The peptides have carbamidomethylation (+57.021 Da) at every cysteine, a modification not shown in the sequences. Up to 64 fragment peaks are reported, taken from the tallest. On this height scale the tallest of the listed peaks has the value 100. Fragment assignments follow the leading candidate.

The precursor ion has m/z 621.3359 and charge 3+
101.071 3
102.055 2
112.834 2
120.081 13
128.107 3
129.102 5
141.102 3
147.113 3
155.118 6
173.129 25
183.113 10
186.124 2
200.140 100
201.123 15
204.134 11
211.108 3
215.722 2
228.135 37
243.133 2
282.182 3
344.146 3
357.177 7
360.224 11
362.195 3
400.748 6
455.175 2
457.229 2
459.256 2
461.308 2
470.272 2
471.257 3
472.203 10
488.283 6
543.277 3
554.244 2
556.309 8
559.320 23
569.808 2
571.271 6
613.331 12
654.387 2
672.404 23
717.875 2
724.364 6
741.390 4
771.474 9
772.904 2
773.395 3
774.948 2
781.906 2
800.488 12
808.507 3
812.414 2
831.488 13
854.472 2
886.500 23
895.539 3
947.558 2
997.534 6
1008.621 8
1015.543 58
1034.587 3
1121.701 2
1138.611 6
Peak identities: 147.11 [y(1) +K]; 461.31 [y(4) +SVK]; 800.49 [y(7) +PLE]; 400.75 [y(7)++]; 947.56 [y(8) +F]; 1034.59 [y(9) +S]; 717.88 [y(13)++]; 781.91 [y(14)++ +Q]; 201.12 [b(2) +VT]; 543.28 [b(5) +VQD]; 129.10 [y(1)-H2O]; 772.90 [y(14)-H2O++]; 773.40 [y(14)-NH3++]; 183.11 [b(2)-H2O]; 282.18 [b(3)-H2O]; 173.13 [a(2)]; 101.07 [immonium Q]; 102.06 [immonium E]; 120.08 [immonium F]
Match: VTVQDGDLSFPLESVKK
Estimated probability: 99%
Close rivals: none
Modified residues: none | Formula: C83H136N20O28 | Precursor error: +1.4 ppm | Intensity explained: 21% | Source protein: Guanylin (Guca2a, P33680) | Observed mass: 1860.986 Da | Cleavage: one end was not made by the enzyme | Residues whose order the peaks leave open: V1-T2, G6-L8, P11-E13, S14-K16

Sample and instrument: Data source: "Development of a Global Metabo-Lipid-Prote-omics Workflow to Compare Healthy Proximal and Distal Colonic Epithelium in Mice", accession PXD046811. Species of origin: Mus musculus. Conditions of this sample: genotype: wild type; health: healthy. For digestion, trypsin was used. The instrument in this experiment was Q Exactive HF-X; ions were fragmented by HCD.